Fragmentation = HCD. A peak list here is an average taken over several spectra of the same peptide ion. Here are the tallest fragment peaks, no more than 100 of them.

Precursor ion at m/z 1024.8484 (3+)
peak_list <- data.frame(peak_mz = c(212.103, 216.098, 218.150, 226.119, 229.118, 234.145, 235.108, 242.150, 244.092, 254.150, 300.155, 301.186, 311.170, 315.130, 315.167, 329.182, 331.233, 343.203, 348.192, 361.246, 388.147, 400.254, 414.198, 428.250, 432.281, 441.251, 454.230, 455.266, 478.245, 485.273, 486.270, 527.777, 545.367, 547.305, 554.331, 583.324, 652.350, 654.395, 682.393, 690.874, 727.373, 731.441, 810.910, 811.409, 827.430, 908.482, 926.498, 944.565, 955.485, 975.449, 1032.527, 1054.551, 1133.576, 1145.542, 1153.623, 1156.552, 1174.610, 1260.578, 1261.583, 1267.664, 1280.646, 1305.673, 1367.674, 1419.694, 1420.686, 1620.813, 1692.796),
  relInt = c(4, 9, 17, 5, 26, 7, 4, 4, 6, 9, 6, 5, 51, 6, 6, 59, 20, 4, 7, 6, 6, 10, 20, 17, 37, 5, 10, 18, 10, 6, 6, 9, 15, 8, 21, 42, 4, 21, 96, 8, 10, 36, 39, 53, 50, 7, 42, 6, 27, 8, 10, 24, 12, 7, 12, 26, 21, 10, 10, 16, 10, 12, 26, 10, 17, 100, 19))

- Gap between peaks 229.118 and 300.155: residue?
  It works out to 71.037, which fits alanine (A) (residue mass 71.037).

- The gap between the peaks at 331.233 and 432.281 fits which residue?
  The gap equals 101.048 and corresponds to threonine (T), which has a residue mass of 101.048.

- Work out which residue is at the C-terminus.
  It is lysine (K).

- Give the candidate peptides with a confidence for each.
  {"DIANVKGEQVVNIGSQDMN[Deamidated]DNVWLTLAK": "85%", "DIANVKGEQVVNIGSQDMNDN[Deamidated]VWLTLAK": "10%"}
The doubt is over which residue is modified.

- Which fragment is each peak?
  218.150: y2 | 229.118: b2 | 300.155: b3 | 315.130: GEQ internal | 315.167: KGE internal | 331.233: y3 | 388.147: GSQD internal | 414.198: b4 | 432.281: y4 | 441.251: QVVN internal | 478.245: b9(2+) | 527.777: b10(2+) | 545.367: y5 | 690.874: b13(2+) | 731.441: y6 | 827.430: b8 | 944.565: y8 | 955.485: b9 | 1054.551: b10 | 1153.623: b11 | 1174.610: y10 | 1267.664: b12 | 1280.646: y23(2+) | 1419.694: b26-NH3(2+) | 1420.686: y12 | 1692.796: y15

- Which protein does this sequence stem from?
  L-asparaginase 2 (ansB, P00805), residues 66 to 93.

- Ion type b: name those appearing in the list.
  b2, b3, b4, b8, b9, b10, b11, b12 and b13.

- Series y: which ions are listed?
  y2, y3, y4, y5, y6, y8, y10, y12, y15 and y23.

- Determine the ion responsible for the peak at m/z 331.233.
  You are looking at y3 at m/z 331.233, which corresponds to the last 3 residues (LAK), charge 1+.